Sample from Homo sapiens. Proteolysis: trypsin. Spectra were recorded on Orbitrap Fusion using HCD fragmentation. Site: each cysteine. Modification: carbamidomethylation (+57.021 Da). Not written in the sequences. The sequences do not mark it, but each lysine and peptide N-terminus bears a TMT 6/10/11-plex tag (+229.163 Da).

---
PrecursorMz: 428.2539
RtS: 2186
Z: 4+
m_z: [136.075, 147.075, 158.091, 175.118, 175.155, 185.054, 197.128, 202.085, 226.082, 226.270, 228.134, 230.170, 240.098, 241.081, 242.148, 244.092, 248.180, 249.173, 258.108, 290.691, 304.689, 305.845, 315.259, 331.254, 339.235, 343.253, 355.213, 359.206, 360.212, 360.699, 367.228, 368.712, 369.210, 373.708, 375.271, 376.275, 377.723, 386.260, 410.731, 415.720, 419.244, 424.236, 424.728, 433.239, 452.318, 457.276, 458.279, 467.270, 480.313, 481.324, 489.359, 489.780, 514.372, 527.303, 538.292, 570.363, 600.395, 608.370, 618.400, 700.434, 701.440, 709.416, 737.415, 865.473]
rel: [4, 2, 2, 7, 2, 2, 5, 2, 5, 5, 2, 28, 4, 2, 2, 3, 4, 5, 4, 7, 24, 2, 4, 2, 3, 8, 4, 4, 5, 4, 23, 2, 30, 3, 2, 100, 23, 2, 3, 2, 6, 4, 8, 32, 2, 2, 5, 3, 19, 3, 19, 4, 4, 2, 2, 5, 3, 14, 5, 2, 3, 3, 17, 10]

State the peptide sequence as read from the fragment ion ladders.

The precursor is at m/z 428.2539, its charge is 4+, and its neutral mass is 1708.986 Da.

With water plus a proton (19.018) as the starting point, the y ladder from the C-terminus reads:
y1 376.275: +357.257 = K(+229.16)
y2 489.359: +113.084 = L/I
y3 618.400: +129.041 = E
Gap from the last y ion to MH+: 1091.59 = an open gap

The b-ion series, read from the N-terminus, with a start of 1.007 (one proton):
b1 367.228: +366.221 = H with the terminal +229.16
b2 480.313: +113.085 = L/I
b3 608.370: +128.057 = Q
b4 737.415: +129.045 = E
b5 865.473: +128.058 = Q

From b 865.473, y 618.400 and the neutral mass: 227.13 = a gap consistent with A + R, or L/I + N, or Q + V

Sequence with mass gaps: HLQEQ[227.13 Da]ELK. Leu and Ile weigh the same, so both are written L.

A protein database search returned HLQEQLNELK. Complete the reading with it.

227.13 = LN (calculated 227.127)
Total: 1708.988 Da calculated, 1708.986 Da from the precursor.

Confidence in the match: 99%
Peak identities:
mz,ion
226.082,internal NE-H2O
228.134,internal LN
230.170,intact tag
240.098,internal QE-H2O
242.148,internal LQ
244.092,internal NE
258.108,internal QE
304.689,b3++
339.235,a1
360.699,b4-NH3++
367.228,b1
369.210,b4++
376.275,y1
424.236,b5-H2O++
424.728,b5-NH3++
433.239,b5++
452.318,a2
480.313,b2
489.359,y2
489.780,b6++
538.292,b7-NH3++
600.395,y3-H2O
608.370,b3
618.400,y3
709.416,a4
737.415,b4
865.473,b5